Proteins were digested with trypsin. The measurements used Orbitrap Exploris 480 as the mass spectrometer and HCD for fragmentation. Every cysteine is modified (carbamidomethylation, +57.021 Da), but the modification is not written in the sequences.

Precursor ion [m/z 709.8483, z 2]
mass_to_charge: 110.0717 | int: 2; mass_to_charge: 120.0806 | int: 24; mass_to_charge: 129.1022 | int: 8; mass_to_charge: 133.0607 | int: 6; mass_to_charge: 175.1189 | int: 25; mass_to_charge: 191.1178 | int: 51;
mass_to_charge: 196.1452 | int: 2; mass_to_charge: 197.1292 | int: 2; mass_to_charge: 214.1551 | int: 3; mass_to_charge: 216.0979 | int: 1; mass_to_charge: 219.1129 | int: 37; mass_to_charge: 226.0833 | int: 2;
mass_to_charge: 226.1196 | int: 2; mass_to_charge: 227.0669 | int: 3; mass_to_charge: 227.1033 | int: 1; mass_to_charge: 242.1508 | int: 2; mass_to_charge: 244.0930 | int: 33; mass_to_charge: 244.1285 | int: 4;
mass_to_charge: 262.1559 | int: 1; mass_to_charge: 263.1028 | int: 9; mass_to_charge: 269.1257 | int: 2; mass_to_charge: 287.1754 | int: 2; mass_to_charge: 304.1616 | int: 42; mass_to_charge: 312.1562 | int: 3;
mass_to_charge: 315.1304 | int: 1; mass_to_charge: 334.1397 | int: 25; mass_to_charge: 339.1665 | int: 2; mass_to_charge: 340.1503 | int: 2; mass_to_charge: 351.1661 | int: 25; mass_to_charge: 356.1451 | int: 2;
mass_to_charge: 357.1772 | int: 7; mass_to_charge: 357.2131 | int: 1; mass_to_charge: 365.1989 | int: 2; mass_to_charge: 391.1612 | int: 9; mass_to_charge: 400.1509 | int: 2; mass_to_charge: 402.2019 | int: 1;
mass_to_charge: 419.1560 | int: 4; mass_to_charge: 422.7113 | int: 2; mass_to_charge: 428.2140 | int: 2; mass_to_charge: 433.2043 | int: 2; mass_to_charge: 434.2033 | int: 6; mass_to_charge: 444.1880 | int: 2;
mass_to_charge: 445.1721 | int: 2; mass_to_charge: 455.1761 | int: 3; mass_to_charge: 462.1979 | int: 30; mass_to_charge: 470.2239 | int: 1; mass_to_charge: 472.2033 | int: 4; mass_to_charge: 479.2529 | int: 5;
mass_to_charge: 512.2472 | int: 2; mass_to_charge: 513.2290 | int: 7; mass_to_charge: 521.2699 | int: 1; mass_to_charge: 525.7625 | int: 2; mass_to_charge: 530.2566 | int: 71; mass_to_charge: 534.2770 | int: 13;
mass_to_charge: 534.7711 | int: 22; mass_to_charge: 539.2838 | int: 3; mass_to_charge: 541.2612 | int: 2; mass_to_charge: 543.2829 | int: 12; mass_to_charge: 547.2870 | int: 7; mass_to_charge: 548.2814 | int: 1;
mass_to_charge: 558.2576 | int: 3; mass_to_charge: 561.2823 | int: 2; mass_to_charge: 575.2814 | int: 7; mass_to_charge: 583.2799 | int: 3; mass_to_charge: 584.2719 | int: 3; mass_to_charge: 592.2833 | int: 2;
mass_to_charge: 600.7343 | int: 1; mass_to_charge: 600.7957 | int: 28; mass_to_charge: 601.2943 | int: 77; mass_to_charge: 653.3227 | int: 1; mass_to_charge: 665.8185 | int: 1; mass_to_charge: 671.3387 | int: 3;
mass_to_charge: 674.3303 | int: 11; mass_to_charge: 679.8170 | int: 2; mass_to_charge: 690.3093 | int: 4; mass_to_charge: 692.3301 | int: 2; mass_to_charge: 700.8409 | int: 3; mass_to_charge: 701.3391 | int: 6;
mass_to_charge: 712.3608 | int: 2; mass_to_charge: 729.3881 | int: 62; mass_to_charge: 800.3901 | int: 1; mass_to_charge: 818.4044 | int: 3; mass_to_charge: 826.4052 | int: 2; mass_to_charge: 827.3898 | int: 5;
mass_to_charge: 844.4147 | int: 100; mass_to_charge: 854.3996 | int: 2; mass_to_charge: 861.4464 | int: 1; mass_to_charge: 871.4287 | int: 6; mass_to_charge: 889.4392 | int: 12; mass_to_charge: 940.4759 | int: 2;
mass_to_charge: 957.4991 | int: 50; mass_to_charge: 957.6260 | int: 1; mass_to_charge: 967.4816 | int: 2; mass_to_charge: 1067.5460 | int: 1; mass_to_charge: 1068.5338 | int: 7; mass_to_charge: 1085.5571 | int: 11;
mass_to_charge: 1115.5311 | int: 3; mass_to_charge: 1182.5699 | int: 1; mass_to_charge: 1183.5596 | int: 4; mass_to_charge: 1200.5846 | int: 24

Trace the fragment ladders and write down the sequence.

The precursor, m/z 709.8483 with charge state 2+, has neutral mass 1417.682 Da.

y series | from C-terminus | start H2O + H+ (19.018):
y1 175.1189: +156.1011 = R
y2 304.1616: +129.0427 = E
y3 433.2043: +129.0427 = E
y4 530.2566: +97.0523 = P
y5 601.2943: +71.0377 = A
y6 729.3881: +128.0938 = K
y7 844.4147: +115.0266 = D
y8 957.4991: +113.0844 = L/I
y9 1085.5571: +128.0580 = Q
y10 1200.5846: +115.0275 = D
How far from the last y ion to MH+? 218.10 = a mass that would fit A + F

The b-ion series, read from the N-terminus, with a start of 1.007 (one proton):
b2 219.1129: +218.1056 = a mass that would fit A + F
b3 334.1397: +115.0268 = D
b4 462.1979: +128.0582 = Q
b5 575.2814: +113.0835 = L/I
b6 690.3093: +115.0279 = D
b7 818.4044: +128.0951 = K
b8 889.4392: +71.0348 = A
b10 1115.5311: +226.0919 = a mass that would fit E + P
Gap between the last b ion and the whole peptide (MH+, less water): 285.15 = a mass that would fit E + R, or V + W

Reading, N- to C-terminus: {218.1056}DQLDKAPEER (unresolved stretches are given as masses). L stands for leucine or isoleucine, which have the same mass.

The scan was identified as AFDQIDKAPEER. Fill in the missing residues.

- AF: calculated 218.106, observed 218.1056
Calculated mass 1417.684 Da; observed 1417.682 Da.

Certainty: secure, 99%
Peak labels: 120.0806 imm F, 175.1189 y1, 191.1178 a2, 214.1551 int. QI-CO, 216.0979 int. DQ-CO, 219.1129 b2, 227.1033 int. PE, 242.1508 int. QI, 244.0930 int. DQ, 244.1285 int. DK, 263.1028 int. FD, 304.1616 y2, 334.1397 b3, 356.1451 int. PEE, 357.1772 int. DQI, 357.2131 int. IDK, 365.1989 y6²⁺, 391.1612 int. FDQ, 422.7113 y7²⁺, 433.2043 y3, 434.2033 a4, 444.1880 b4-H2O, 445.1721 b4-NH3, 462.1979 b4, 472.2033 int. DQID, 479.2529 y8²⁺, 512.2472 y4-H2O, 513.2290 y4-NH3, 530.2566 y4, 534.2770 y9-H2O²⁺, 534.7711 y9-NH3²⁺, 543.2829 y9²⁺, 547.2870 a5, 558.2576 b5-NH3, 575.2814 b5, 583.2799 y5-H2O, 584.2719 y5-NH3, 592.2833 y10-NH3²⁺, 600.7957 y10²⁺, 601.2943 y5, 665.8185 y11-NH3²⁺, 674.3303 y11²⁺, 690.3093 b6, 700.8409 p-H2O²⁺, 701.3391 p-NH3²⁺, 712.3608 y6-NH3, 729.3881 y6, 800.3901 b7-H2O, 818.4044 b7, 826.4052 y7-H2O, 827.3898 y7-NH3, 844.4147 y7, 861.4464 a8, 871.4287 b8-H2O, 889.4392 b8, 940.4759 y8-NH3, 957.4991 y8, 1067.5460 y9-H2O, 1068.5338 y9-NH3, 1085.5571 y9, 1115.5311 b10, 1182.5699 y10-H2O, 1183.5596 y10-NH3, 1200.5846 y10